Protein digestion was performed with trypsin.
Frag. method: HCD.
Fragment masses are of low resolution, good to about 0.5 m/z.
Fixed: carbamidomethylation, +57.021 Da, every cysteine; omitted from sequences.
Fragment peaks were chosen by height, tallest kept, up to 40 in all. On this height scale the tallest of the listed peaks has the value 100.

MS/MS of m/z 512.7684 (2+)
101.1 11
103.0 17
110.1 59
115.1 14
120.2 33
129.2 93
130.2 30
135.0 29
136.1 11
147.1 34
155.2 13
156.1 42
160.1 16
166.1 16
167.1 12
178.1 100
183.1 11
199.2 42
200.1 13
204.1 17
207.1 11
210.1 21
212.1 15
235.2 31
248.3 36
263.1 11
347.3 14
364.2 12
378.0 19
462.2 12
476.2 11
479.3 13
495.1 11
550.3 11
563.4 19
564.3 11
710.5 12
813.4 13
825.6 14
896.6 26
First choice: KADFTDVTK, probability 0.99
Modified residues: none; Chemical formula: C45H73N11O16; Calculated mass: 1023.5237 Da; Matched intensity: 34%; Cleavages seen: 6 of 8; Termini: one end was not made by the enzyme
Labelled peaks: 101.1 is a1 | 120.2 is Imm-F | 129.2 is y1-H2O | 147.1 is y1 | 183.1 is b2-NH3 | 248.3 is y2 | 347.3 is y3 | 462.2 is y4 or b4 | 563.4 is y5 or b5 | 710.5 is y6 | 825.6 is y7 | 896.6 is y8